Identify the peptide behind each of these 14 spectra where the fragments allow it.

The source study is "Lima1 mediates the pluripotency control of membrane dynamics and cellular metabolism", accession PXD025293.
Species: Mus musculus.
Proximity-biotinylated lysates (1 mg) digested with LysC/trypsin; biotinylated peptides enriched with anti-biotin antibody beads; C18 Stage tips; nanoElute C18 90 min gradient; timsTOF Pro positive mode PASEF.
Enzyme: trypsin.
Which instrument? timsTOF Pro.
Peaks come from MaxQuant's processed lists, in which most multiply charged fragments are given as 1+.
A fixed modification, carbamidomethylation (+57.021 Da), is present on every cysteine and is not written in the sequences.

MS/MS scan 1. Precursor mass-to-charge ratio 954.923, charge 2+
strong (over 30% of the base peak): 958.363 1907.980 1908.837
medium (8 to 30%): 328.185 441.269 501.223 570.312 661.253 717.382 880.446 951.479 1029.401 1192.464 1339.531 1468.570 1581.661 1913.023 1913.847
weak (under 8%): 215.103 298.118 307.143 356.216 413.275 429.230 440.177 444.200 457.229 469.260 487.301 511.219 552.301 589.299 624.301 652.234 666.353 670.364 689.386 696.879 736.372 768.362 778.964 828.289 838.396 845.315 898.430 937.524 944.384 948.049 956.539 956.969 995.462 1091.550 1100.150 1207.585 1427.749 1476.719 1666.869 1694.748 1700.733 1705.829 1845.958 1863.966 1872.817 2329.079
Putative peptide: unassigned

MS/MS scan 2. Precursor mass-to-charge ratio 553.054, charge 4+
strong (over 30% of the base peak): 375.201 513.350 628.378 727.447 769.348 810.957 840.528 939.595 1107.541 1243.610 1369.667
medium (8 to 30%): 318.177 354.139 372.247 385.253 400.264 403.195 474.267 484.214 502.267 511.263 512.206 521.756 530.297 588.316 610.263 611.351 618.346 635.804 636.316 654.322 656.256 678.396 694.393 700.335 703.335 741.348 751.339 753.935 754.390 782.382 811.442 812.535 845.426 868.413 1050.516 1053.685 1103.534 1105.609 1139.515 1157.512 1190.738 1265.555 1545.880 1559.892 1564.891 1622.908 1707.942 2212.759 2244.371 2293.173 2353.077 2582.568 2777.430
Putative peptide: GYS(-h2o)LVSGGTDTHLVLVDLRPK 0.65; GYSLVS(-h2o)GGTDTHLVLVDLRPK 0.20; another sequence or form 0.15
Explained peaks, taking the likeliest candidate:
int(DTH): 354.14
a4: 375.20
y3: 400.26
b4: 403.20
a5: 474.27
b5: 502.27
y4: 513.35
y5-NH3: 611.35
y5: 628.38
b13²⁺: 635.80
y12-H2O²⁺: 694.39
b8: 703.34
y6: 727.45
y13²⁺: 753.94
y15²⁺: 810.96
y7: 840.53
y8: 939.60
b12-H2O: 1139.52
b12: 1157.51
b14: 1369.67
y14-H2O: 1545.88
y16: 1707.94

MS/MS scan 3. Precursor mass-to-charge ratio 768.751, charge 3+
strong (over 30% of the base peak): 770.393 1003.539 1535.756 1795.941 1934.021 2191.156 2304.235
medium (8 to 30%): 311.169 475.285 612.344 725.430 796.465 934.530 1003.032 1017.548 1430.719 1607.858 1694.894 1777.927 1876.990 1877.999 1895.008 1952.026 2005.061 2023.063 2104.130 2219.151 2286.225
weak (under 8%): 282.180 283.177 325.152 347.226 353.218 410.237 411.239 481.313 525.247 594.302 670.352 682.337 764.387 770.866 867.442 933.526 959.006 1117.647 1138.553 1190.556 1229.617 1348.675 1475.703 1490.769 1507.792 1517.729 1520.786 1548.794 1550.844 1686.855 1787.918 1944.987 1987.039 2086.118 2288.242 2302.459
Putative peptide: no reliable match

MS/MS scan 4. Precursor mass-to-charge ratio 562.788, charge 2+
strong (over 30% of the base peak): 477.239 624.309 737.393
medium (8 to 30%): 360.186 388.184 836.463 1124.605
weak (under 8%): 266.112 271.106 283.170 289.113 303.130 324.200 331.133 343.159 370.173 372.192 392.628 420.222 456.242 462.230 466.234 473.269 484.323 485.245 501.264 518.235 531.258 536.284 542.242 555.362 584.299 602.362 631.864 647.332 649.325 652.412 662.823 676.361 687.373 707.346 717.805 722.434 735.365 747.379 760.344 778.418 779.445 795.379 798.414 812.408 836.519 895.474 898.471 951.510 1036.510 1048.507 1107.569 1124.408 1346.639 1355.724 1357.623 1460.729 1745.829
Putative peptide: unidentified

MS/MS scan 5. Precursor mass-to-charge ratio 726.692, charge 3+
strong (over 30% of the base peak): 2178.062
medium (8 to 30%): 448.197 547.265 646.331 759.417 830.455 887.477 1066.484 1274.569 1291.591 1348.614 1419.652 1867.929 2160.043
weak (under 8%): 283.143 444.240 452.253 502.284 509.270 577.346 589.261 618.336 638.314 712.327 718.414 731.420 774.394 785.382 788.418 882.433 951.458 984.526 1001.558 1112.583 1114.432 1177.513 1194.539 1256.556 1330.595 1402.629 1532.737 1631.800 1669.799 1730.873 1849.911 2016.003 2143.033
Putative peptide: YFHVVIAGPQDS(-h2o)PFEGGTFK 0.75; YFHVVIAGPQD(-h2o)SPFEGGTFK 0.15
Explained peaks, taking the likeliest candidate:
a2: 283.14
b8²⁺: 444.24
b3: 448.20
y4: 452.25
y5: 509.27
b4: 547.27
y11-NH3²⁺: 589.26
a5: 618.34
y6: 638.31
b5: 646.33
a6: 731.42
b6: 759.42
y7: 785.38
b7: 830.46
y8: 882.43
b8: 887.48
y9: 951.46
b9: 984.53
y10: 1066.48
b10: 1112.58
y11-NH3: 1177.51
y11: 1194.54
y12-NH3: 1274.57
y12: 1291.59
y13-H2O: 1330.60
y13: 1348.61
y14-NH3: 1402.63
y14: 1419.65
y15: 1532.74
y16: 1631.80
b15: 1669.80
y17: 1730.87
y18-H2O: 1849.91
y18: 1867.93
p: 2178.06

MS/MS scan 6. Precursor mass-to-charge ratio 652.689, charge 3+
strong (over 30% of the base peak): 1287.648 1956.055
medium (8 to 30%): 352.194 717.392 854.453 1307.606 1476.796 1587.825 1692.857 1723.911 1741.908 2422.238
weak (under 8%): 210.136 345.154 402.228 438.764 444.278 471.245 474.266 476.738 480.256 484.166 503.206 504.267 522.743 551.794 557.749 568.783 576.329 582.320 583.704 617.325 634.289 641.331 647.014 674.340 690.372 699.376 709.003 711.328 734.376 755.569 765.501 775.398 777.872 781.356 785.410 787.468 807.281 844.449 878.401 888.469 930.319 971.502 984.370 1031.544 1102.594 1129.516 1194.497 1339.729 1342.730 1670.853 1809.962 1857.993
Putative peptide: TLHQHTISALHWSPTVK 0.99
Order not shown by the fragments: T1-L2, T6-L10, W12-S13, P14-V16
Explained peaks:
b3: 352.19
y4: 444.28
b4: 480.26
b10²⁺: 551.79
b5: 617.33
p-NH3³⁺: 647.01
y6-H2O: 699.38
y6: 717.39
y7: 854.45
b9-H2O: 971.50
b10: 1102.59
y12: 1339.73
y13: 1476.80
y14-NH3: 1587.83
b15-H2O: 1692.86
y15-H2O: 1723.91
y15: 1741.91
b16: 1809.96

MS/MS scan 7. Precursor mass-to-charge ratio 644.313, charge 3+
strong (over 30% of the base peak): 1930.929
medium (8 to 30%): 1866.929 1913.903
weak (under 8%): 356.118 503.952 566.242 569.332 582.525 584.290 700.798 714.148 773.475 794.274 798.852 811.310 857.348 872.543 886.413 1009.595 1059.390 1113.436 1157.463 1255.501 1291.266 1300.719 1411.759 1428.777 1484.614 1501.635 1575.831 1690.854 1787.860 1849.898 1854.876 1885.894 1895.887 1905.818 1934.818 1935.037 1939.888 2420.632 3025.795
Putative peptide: GS(-h2o)NDM(ox)QYQHVIETLIGK 0.65; GSND(-h2o)M(ox)QYQHVIETLIGK 0.20; another sequence or form 0.15
Explained peaks, taking the likeliest candidate:
b4: 356.12
y10²⁺: 569.33
b12²⁺: 700.80
y7: 773.48
b7: 794.27
b14-H2O²⁺: 798.85
y8: 872.54
y9: 1009.60
b9: 1059.39
y11: 1300.72
y12-NH3: 1411.76
y12: 1428.78
b13-NH3: 1484.61
b13: 1501.64
y13: 1575.83
y14: 1690.85
y15-NH3: 1787.86
p: 1930.93

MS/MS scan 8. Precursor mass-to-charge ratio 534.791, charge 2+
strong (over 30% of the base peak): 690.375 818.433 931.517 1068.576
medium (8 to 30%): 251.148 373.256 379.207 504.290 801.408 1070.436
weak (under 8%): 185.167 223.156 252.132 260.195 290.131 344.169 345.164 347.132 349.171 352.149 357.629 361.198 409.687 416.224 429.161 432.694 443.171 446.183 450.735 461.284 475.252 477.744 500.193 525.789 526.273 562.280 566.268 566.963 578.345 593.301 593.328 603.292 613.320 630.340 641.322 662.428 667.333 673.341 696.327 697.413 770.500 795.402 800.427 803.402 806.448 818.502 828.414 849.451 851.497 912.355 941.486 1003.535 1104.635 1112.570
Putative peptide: HLQWMVVR 0.99
Order not shown by the fragments: V7-R8
Explained peaks:
a2: 223.16
b2: 251.15
b3-H2O: 361.20
y3: 373.26
b3: 379.21
int(QWM): 446.18
y4: 504.29
p-H2O²⁺: 525.79
p-NH3²⁺: 526.27
y5-NH3: 673.34
y5: 690.38
b5: 696.33
b6: 795.40
y6-NH3: 801.41
y6: 818.43
y7: 931.52
p: 1068.58

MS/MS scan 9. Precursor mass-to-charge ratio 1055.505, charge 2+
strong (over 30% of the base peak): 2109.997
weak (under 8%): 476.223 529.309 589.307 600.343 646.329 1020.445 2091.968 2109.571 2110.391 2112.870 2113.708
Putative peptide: (pyro)-EHINLGCDVDFDIAGPSIR 0.30; another sequence or form 0.70
Explained peaks:
b4: 476.22
y5: 529.31
b5: 589.31
y6: 600.34
b6: 646.33
b9: 1020.45
p: 2110.00

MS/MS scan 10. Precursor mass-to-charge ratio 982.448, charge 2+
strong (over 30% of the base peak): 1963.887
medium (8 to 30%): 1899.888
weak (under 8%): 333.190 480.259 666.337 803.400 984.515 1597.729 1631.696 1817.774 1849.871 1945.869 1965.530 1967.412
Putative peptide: N(deam)GYSM(ox)NHQVIHWFWK 0.70; NGYSM(ox)N(deam)HQVIHWFWK 0.15; another sequence or form 0.15
Explained peaks, taking the likeliest candidate:
y2: 333.19
y3: 480.26
y4: 666.34
y5: 803.40
b13: 1631.70
b14: 1817.77
p: 1963.89

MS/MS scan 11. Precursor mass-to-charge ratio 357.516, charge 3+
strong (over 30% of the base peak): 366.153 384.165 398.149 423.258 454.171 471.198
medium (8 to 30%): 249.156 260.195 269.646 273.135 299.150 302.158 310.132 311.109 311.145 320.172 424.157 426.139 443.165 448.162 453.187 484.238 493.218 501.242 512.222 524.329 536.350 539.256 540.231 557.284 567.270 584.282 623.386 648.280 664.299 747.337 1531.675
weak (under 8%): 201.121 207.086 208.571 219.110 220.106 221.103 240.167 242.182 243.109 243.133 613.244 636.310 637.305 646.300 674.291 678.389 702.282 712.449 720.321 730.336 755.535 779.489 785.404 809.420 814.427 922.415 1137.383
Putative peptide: M(ox)YHSLYLK 0.70; another sequence or form 0.30
Explained peaks:
y2: 260.20
b2: 311.11
b3-CH4SO: 384.17
y3: 423.26
b3: 448.16
b4-CH4SO: 471.20
y4: 536.35
b5-CH4SO: 584.28
y5: 623.39
b5: 648.28

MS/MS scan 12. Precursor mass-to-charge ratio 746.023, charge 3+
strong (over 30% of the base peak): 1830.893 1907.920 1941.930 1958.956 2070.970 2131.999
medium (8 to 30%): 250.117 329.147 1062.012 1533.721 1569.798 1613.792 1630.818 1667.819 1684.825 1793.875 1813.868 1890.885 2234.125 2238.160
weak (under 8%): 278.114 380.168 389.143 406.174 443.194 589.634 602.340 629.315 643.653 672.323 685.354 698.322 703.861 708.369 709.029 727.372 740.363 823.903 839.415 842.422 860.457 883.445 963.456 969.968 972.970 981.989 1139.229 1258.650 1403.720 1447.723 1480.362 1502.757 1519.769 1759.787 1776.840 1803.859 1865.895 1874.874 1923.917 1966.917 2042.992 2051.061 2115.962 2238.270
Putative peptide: NYQFDFLRPQHSLFNYF 0.99
Order not shown by the fragments: N1-Y2, D5-S12
Explained peaks:
a2: 250.12
b2: 278.11
y2: 329.15
b3-NH3: 389.14
b3: 406.17
y3: 443.19
p-NH3³⁺: 740.36
b13²⁺: 823.90
y13²⁺: 842.42
y11-H2O: 1403.72
b12: 1533.72
b14-NH3: 1776.84
b14: 1793.88
y14-NH3: 1813.87
y14: 1830.89
b15-NH3: 1890.89
b15: 1907.92
y15-NH3: 1941.93
y15: 1958.96
a16: 2042.99
b16: 2070.97

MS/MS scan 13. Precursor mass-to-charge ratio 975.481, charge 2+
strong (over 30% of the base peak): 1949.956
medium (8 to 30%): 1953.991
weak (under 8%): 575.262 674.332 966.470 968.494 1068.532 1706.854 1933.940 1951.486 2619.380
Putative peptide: PGCIFVHASGFIGGHHTR 0.60; another sequence or form 0.40
Explained peaks:
b5: 575.26
b6: 674.33
p-H2O²⁺: 966.47
y10: 1068.53
p: 1949.96

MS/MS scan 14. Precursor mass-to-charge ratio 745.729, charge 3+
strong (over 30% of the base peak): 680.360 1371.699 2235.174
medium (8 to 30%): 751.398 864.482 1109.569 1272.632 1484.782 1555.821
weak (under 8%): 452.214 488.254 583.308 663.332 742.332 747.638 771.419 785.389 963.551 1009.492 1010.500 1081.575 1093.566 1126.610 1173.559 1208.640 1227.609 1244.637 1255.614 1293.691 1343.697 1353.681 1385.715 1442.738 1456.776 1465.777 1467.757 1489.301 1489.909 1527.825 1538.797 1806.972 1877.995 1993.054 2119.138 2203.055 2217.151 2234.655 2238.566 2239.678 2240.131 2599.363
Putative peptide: no confident match